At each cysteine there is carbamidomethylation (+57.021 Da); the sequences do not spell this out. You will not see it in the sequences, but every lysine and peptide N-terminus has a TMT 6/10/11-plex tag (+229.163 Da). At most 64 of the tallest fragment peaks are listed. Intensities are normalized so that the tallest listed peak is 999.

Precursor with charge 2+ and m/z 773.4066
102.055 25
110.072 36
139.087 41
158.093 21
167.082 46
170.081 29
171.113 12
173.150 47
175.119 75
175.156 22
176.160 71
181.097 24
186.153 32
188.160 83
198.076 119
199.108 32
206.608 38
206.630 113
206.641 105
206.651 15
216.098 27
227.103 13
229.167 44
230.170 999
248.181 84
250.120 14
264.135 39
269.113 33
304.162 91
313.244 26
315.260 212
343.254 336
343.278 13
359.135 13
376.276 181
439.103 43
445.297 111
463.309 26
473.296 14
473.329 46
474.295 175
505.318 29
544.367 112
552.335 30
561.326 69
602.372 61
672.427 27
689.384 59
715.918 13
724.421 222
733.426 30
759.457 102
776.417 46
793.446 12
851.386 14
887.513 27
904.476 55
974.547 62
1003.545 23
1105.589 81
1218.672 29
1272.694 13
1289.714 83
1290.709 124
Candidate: IMSQSQVS(ph)K
Match confidence: very strong, 99%
Other contenders: none in contention
Mods: phosphorylation on S8
Calculated mass: 1544.8039 Da
Error: -3.4 ppm
Matched intensity: 60%
Bond coverage: 8 of 8
Protein match: Double-strand break repair protein MRE11 (MRE11, P49959)
Protein positions: 674-682
Residues the ladder does not order: none
Explained peaks: 230.170 [intact tag] | 315.260 [a1] | 343.254 [b1] | 376.276 [y1] | 445.297 [y2-98] | 474.295 [b2] | 544.367 [y3-98] | 561.326 [b3] | 672.427 [y4-98] | 689.384 [b4] | 724.421 [precursor-98^2] | 759.457 [y5-98] | 776.417 [b5] | 887.513 [y6-98] | 904.476 [b6] | 974.547 [y7-98] | 1003.545 [b7] | 1105.589 [y8-98]

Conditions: The biological source of the sample is Homo sapiens. Sample details: strain: MCF-7; material: cells; mixed conditions: estrogen; estrogen plus rapamycin. MS instrument: Q Exactive.